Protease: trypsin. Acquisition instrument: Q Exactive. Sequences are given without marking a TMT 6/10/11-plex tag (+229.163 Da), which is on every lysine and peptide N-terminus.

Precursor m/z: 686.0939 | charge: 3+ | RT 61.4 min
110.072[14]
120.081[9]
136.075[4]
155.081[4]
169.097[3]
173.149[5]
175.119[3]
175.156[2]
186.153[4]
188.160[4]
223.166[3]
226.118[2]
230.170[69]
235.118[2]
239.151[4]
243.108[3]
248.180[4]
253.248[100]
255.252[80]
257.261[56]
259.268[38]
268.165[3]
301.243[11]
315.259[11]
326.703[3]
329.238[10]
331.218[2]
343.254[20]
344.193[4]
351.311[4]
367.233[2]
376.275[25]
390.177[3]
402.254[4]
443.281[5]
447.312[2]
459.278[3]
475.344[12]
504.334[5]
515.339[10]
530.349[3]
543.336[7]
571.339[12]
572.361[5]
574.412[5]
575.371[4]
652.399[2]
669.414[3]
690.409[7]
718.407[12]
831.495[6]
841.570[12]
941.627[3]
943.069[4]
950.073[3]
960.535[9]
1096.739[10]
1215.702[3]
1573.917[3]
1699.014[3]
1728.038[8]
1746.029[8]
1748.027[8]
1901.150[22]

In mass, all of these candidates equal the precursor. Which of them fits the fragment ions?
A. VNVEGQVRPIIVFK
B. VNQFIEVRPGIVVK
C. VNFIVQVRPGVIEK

VNQFIEVRPGIVVK, labeled B.

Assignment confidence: 0.99
Ions assigned: {"230.170": "whole tag", "376.275": "y1", "718.407": "b4", "571.339": "b3", "475.344": "y2", "841.570": "y6", "301.243": "a1", "329.238": "b1", "1096.739": "y8", "120.081": "imm(F)", "960.535": "b6", "1728.038": "y13", "690.409": "a4", "831.495": "b5", "574.412": "y3", "443.281": "b2", "268.165": "internal PGI", "1215.702": "b8", "390.177": "internal NQF", "367.233": "internal PGIV"}